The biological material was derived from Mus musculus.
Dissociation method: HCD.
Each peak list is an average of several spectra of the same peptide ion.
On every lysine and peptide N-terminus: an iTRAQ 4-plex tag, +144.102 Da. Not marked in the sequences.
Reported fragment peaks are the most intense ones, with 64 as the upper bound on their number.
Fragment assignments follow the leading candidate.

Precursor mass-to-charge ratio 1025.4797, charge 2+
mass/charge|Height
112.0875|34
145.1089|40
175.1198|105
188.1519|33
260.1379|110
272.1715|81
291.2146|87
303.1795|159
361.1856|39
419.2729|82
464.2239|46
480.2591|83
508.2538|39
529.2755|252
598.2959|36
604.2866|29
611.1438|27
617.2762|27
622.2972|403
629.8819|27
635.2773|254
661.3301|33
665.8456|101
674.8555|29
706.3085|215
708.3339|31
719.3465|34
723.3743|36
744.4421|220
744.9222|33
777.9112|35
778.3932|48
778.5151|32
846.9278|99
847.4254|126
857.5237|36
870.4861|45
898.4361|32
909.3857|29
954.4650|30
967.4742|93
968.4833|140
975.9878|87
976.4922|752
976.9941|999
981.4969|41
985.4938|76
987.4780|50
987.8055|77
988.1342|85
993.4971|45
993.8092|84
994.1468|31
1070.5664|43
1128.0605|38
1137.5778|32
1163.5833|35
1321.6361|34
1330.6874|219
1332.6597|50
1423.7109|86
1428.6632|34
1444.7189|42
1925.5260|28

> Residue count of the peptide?
Its length is 14 residues.

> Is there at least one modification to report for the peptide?
Yes, the peptide bears phosphorylation on S10.

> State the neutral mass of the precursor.
The expression (m/z − 1.00728) × 2 evaluates to 2048.945 Da.

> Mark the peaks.
m/z 175.1198: y1
m/z 303.1795: y2
m/z 529.2755: y4
m/z 968.4833: y6
m/z 1428.6632: y10
m/z 260.1379: b1
m/z 361.1856: b2
m/z 508.2538: b3
m/z 622.2972: b4
m/z 719.3465: b5
m/z 598.2959: y5-H3PO4
m/z 870.4861: y6-H3PO4
m/z 1070.5664: y8-H3PO4
m/z 1330.6874: y10-H3PO4
m/z 665.8456: y10-H3PO4²⁺
m/z 846.9278: y13-H3PO4²⁺
m/z 604.2866: b4-H2O
m/z 1423.7109: b10-H3PO4
m/z 480.2591: a3
m/z 976.4922: precursor-H3PO4²⁺
m/z 112.0875: imm. R-NH3
m/z 145.1089: intact tag
m/z 847.4254: y13-H3PO4²⁺ 13C
m/z 976.9941: precursor-H3PO4²⁺ 13C

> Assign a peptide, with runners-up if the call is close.
DTFNPYAEKS[+79.9663]PEQR
Conf.: 0.99

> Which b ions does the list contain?
b1, b2, b3, b4 and b5.

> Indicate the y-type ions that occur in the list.
y1, y2, y4, y6 and y10.

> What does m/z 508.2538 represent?
The ion observed at m/z 508.2538 is b3. It represents the first 3 residues (DTF), charge 1+.